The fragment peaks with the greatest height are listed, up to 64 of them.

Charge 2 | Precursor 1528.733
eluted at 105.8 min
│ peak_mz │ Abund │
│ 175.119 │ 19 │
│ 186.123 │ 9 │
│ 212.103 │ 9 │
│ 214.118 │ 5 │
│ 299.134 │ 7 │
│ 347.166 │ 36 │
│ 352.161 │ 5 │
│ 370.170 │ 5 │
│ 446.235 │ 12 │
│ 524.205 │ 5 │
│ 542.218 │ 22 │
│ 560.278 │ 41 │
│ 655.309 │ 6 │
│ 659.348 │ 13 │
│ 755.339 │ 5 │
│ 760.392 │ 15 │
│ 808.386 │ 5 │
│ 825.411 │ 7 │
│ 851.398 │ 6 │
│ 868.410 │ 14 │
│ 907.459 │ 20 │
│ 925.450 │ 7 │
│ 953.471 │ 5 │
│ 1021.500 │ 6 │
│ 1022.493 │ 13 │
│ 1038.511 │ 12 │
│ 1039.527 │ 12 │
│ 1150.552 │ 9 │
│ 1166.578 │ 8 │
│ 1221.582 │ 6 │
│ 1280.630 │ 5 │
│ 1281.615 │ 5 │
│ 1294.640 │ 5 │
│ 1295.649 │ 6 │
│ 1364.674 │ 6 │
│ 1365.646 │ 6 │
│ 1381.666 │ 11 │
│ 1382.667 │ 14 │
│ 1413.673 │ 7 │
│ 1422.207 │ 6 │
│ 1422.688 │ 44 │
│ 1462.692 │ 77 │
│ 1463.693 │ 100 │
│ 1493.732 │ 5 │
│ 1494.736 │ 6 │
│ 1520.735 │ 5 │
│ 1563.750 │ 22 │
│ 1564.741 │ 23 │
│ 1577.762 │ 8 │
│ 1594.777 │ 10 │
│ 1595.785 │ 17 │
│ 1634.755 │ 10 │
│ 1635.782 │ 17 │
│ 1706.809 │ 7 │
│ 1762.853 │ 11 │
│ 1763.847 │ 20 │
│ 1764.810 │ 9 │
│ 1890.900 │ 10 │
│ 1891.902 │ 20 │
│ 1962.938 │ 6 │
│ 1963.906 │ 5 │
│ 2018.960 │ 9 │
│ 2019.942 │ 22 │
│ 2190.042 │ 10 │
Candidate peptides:
- NVPNSAGDLGLGAGAGAATPGSAQDFTVNVGDR (0.99)
Modifications: none
Elemental formula: C127H202N40O48
Backbone bonds with an ion: 21 of 32
Precursor neutral mass: 3055.451 Da
Order not fixed by the main ion series: N1-V2, P3-D8, G12-A13, G14-A15, G16-A17, G21-S22, G31-D32
Fragment matches: 1463.693 -> y14 M+1 | 1462.692 -> y14 | 1422.688 -> b17 | 560.278 -> y5 | 347.166 -> y3 | 1564.741 -> y15 M+1 | 542.218 -> int. PNSAGD | 1563.750 -> y15 | 907.459 -> y8 | 1763.847 -> y18 M+1 | 1891.902 -> y20 M+1 | 175.119 -> y1 | 1595.785 -> b19 M+1 | 760.392 -> y7 | 868.410 -> b9 | 1022.493 -> y9 | 659.348 -> y6 | 446.235 -> y4 | 1038.511 -> b11 | 1762.853 -> y18 | 1634.755 -> y16 | 1890.900 -> y20 | 1594.777 -> b19 | 212.103 -> int. PN | 1150.552 -> y10 | 186.123 -> a2 | 2018.960 -> y22 | 1166.578 -> b13 | 1577.762 -> b19-NH3 | 1413.673 -> y31-NH3²⁺ | 925.450 -> b10 | 299.134 -> int. PNS | 1365.646 -> y13 | 1364.674 -> y30-H2O²⁺ | 1221.582 -> y11 | 1295.649 -> b15 M+1 | 1494.736 -> b18 M+1 | 851.398 -> b9-NH3 | 1021.500 -> b11-NH3 | 1422.207 -> y31²⁺ | 1294.640 -> b15 | 1493.732 -> b18 | 755.339 -> b8 | 370.170 -> int. PNSA | 214.118 -> b2

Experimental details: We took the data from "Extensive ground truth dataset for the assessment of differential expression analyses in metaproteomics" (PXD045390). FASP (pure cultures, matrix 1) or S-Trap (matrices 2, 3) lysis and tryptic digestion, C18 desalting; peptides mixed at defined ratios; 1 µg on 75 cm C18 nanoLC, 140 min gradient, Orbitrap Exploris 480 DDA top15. Digestion: trypsin. Measured on Orbitrap Exploris 480 (HCD).